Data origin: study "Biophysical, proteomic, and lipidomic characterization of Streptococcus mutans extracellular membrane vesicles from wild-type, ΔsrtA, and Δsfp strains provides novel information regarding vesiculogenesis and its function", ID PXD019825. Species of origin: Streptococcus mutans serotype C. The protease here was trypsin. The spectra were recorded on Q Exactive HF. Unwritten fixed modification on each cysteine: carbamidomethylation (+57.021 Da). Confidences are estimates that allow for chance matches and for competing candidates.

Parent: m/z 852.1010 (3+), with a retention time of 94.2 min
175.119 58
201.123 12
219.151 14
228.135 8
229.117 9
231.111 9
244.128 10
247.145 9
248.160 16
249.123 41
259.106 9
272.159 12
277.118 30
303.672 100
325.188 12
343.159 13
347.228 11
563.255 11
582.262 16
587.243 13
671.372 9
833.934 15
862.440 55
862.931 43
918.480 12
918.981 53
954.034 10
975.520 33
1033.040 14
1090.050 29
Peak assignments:
175.12: y1
833.93: y13^2
862.44: y14^2
918.98: y15^2
975.52: y16^2
1033.04: y17^2
1090.05: y18^2
277.12: b2
259.11: b2-H2O
587.24: b5-H2O
249.12: a2
201.12: int(DI-CO)
219.15: int(FV-CO)
229.12: int(DI)
247.15: int(FV)
343.16: int(NDI)
Best hit: EFVNDILGPNDDITRFEYIKR (prob. 90%)
Mods: none
Chemical formula: C115H176N30O36
Error: -2.0 ppm
Organism: Streptococcus mutans
Neutral mass: 2553.281 Da
Order taken from the database: E1-F2, P9-K20